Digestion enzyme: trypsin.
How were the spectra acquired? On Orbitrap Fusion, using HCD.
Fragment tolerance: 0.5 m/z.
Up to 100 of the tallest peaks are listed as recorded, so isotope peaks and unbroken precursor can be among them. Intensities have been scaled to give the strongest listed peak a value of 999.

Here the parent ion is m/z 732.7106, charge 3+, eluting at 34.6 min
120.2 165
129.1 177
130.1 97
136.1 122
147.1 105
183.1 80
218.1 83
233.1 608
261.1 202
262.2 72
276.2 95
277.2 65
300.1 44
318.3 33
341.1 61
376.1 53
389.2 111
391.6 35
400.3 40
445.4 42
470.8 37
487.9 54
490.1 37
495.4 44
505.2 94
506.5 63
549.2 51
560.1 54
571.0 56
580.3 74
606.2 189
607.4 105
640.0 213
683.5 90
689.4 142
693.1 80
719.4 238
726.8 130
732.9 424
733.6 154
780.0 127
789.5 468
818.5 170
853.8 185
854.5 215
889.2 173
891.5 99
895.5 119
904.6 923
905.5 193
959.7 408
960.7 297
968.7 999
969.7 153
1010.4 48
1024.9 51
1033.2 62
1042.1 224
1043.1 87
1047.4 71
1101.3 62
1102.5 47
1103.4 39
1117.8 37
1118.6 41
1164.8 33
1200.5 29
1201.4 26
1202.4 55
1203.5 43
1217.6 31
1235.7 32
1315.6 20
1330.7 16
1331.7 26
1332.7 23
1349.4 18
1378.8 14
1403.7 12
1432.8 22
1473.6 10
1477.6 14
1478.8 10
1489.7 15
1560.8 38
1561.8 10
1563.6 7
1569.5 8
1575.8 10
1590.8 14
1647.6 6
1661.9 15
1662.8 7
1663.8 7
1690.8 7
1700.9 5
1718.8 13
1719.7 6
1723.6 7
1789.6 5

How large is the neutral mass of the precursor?
From (m/z − 1.00728) × 3 we get 2195.110 Da.

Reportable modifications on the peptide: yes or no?
No reportable modification.

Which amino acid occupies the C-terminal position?
It is lysine (K).

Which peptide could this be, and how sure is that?
  LFQTESSQRETAVLTESAAK: 0.99

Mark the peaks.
{"968.7": "y18²⁺", "904.6": "y17²⁺", "233.1": "a2", "789.5": "y15²⁺", "959.7": "y18-H2O²⁺", "719.4": "y7", "1042.1": "y19²⁺", "640.0": "y18-H2O³⁺", "261.1": "b2", "606.2": "y6", "853.8": "y16²⁺", "129.1": "y1-H2O", "889.2": "y9", "818.5": "y8", "120.2": "immonium F", "726.8": "precursor-H2O³⁺", "895.5": "y17-H2O²⁺", "389.2": "b3", "147.1": "y1", "505.2": "y5", "218.1": "y2", "560.1": "y11²⁺", "376.1": "y4", "445.4": "y9²⁺", "1560.8": "y15-NH3", "490.1": "b4", "1590.8": "b14", "1477.6": "b13", "1403.7": "y13", "1561.8": "y15-NH3 M+1", "1478.8": "b13 M+1"}